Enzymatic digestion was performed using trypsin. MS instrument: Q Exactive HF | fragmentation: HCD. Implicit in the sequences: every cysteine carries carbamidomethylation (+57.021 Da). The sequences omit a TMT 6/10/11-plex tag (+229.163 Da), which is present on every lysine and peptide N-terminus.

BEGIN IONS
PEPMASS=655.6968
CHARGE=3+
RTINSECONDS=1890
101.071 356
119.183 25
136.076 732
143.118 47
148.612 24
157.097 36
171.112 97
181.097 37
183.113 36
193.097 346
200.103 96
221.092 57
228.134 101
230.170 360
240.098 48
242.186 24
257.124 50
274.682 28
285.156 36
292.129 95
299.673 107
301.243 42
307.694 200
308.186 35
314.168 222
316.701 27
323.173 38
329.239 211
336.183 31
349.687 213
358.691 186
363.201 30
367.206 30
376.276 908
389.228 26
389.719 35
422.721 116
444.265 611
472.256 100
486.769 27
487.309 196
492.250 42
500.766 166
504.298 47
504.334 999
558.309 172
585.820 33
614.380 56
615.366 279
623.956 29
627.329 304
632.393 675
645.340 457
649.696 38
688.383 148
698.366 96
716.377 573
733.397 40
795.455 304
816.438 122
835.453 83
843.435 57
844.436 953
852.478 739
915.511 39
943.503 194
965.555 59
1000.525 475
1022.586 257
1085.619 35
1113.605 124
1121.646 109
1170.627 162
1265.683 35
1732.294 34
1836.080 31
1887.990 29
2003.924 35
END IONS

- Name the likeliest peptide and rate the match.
  VN[+0.9840]NSAQVGLGYQQK - firm

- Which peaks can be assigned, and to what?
  376.28 y1 +K; 504.33 y2 +Q; 632.39 y3 +Q; 316.70 y3 2+; 795.46 y4 +Y; 852.48 y5 +G; 965.56 y6 +L; 1022.59 y7 +G; 1121.65 y8 +V; 329.24 b1 +V; 444.27 b2 +N[+0.9840]; 558.31 b3 +N; 645.34 b4 +S; 716.38 b5 +A; 844.44 b6 +Q; 943.50 b7 +V; 1000.53 b8 +G; 1113.61 b9 +L; 1170.63 b10 +G; 487.31 y2-NH3; 614.38 y3-H2O; 615.37 y3-NH3; 308.19 y3-NH3 2+; 389.72 y4-NH3 2+; 835.45 y5-NH3; 627.33 b4-H2O; 698.37 b5-H2O; 301.24 a1; 688.38 a5; 816.44 a6; 915.51 a7; 1085.62 a9; 649.70 precursor-H2O 3+; 143.12 internal GL-CO; 157.10 internal VG; 171.11 internal GL; 193.10 internal GY-CO; 200.10 internal AQ; 221.09 internal GY; 228.13 internal QV; 257.12 internal QQ; 285.16 internal QVG; 292.13 internal YQ; 101.07 immonium Q; 136.08 immonium Y; 230.17 tag ion

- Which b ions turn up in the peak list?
  b1, b2, b3, b4, b5, b6, b7, b8, b9 and b10.

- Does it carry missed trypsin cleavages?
  None present.

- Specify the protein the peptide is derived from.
  Voltage-dependent anion-selective channel (D9IG67), residues 236 to 249.